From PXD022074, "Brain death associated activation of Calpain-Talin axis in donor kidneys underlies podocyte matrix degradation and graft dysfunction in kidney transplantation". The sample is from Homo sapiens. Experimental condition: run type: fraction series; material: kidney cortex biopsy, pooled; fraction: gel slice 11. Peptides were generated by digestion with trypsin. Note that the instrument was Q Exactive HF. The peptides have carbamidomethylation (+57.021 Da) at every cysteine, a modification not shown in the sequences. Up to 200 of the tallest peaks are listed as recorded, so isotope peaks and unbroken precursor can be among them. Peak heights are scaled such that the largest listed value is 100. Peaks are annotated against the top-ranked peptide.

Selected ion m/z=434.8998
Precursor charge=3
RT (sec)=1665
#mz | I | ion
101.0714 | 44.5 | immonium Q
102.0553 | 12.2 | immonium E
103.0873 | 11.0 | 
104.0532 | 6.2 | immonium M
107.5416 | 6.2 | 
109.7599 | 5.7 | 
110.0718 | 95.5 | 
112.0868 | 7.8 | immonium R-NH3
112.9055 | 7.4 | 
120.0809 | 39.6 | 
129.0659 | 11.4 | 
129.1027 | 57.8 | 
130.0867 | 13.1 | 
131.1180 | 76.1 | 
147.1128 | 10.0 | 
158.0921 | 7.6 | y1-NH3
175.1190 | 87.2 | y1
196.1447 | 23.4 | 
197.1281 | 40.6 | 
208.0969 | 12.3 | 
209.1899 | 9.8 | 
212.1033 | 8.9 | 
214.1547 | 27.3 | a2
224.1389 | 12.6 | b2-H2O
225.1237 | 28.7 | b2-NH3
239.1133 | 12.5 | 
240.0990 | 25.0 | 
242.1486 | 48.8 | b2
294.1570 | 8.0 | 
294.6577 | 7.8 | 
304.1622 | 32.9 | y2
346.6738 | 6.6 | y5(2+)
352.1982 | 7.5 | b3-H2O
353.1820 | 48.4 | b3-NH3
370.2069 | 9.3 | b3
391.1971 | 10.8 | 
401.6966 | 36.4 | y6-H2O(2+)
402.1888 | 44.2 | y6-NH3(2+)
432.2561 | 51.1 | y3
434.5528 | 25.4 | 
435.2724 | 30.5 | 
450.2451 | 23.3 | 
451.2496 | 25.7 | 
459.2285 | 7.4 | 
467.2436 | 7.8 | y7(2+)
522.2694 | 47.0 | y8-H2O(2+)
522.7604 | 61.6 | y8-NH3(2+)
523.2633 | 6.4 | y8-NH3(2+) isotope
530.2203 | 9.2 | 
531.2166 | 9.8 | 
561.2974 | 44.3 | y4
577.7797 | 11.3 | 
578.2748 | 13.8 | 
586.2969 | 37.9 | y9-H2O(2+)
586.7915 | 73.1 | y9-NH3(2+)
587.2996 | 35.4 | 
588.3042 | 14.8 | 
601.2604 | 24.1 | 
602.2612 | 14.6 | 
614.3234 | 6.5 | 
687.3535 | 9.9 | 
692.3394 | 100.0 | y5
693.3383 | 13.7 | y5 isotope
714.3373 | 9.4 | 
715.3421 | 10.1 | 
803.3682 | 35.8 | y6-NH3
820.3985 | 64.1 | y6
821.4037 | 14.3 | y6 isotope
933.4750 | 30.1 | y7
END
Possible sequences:
1) LQQLQMEKER (confidence 99%)
Modifications: none
Formula: C54H95N17O18S
Precursor error: +1.1 ppm
Matched intensity: 58%
Bonds covered: 8 of 9
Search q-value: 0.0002
Protein match: Transcriptional coactivator YAP1 (YAP1, P46937)
Location: 308-317
Organism: Homo sapiens
Measured neutral mass: 1301.678 Da
Order not shown by the fragments: L1-Q2